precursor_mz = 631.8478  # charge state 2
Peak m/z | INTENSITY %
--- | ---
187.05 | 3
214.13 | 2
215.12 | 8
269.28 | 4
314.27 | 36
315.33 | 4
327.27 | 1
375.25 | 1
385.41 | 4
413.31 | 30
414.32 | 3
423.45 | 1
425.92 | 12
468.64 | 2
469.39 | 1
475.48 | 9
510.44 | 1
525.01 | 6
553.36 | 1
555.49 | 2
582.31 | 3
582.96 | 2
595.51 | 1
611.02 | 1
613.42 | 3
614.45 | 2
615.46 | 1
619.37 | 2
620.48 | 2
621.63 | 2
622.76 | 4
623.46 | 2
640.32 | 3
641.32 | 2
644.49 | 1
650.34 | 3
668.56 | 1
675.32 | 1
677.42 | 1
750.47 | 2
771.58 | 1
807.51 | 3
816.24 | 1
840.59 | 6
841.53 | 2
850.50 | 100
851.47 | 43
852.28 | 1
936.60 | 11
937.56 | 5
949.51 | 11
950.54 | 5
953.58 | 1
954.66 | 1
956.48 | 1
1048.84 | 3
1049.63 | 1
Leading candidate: DVVVPLGNFFR
How sure: 0.99
Formula: C60H91N15O15
Calculated monoisotopic mass: 1261.6819 Da
Precursor error: -0.7 ppm
Share of listed intensity explained: 74%
Backbone bonds with an ion: 4 of 10
Order taken from the database: D1-V2, P5-L6, G7-R11
Marked peaks: 187.05 -> a2 | 215.12 -> b2 | 314.27 -> b3 | 385.41 -> a4 | 413.31 -> b4 | 414.32 -> b4+i | 425.92 -> y7²⁺ | 475.48 -> y8²⁺ | 525.01 -> y9²⁺ | 640.32 -> y5 | 850.50 -> y7 | 851.47 -> y7+i | 949.51 -> y8 | 950.54 -> y8+i

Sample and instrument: Species in the dataset: Bathymodiolus thermophilus and Bathymodiolus azoricus. Sample conditions: material: gill tissue. enzyme=trypsin. Fragment masses are of low resolution, good to about 0.5 m/z.